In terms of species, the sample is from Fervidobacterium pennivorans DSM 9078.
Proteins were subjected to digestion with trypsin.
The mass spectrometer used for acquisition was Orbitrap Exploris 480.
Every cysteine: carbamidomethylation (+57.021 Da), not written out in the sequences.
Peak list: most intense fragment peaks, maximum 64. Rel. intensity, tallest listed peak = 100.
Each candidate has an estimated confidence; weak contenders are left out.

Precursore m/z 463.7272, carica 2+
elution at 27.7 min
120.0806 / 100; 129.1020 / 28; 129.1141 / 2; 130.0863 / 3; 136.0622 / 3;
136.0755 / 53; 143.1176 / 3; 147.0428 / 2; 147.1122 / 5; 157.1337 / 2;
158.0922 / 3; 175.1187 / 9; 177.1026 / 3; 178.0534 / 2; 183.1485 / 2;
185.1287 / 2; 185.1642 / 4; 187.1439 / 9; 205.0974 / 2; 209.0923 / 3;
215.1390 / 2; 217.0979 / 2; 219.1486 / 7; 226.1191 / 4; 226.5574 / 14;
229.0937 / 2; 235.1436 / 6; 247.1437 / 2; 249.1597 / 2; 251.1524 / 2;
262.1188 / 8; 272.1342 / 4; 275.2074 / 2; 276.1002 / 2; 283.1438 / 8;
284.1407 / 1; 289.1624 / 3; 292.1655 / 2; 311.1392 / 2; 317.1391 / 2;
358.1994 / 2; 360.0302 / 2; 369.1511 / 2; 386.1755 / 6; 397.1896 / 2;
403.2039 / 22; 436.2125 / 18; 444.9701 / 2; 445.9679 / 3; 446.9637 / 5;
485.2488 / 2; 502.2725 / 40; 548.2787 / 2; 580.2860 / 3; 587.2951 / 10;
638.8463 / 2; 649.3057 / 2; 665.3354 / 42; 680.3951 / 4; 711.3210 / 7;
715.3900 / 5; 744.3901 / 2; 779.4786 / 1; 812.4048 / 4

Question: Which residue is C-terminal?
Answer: Arginine, symbol R.

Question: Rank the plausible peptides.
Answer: GGFYVNNR
Est. probability: 99%
Close rivals: nothing close

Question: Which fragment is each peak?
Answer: [(120.0806, "immonium F"), (136.0755, "immonium Y"), (665.3354, "y5"), (502.2725, "y4"), (403.2039, "y3"), (175.1187, "y1"), (283.1438, "internal FY-CO"), (262.1188, "b3"), (386.1755, "y3-NH3"), (812.4048, "y6"), (272.1342, "y2-NH3"), (177.1026, "internal GF-CO"), (158.0922, "y1-NH3"), (289.1624, "y2"), (485.2488, "y4-NH3"), (205.0974, "internal GF"), (311.1392, "internal FY"), (129.1141, "immonium R"), (229.0937, "internal NN")]

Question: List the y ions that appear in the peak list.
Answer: y1, y2, y3, y4, y5 and y6.

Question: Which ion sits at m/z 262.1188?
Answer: For m/z 262.1188, the assignment is b3: the first 3 residues (GGF), charge 1+.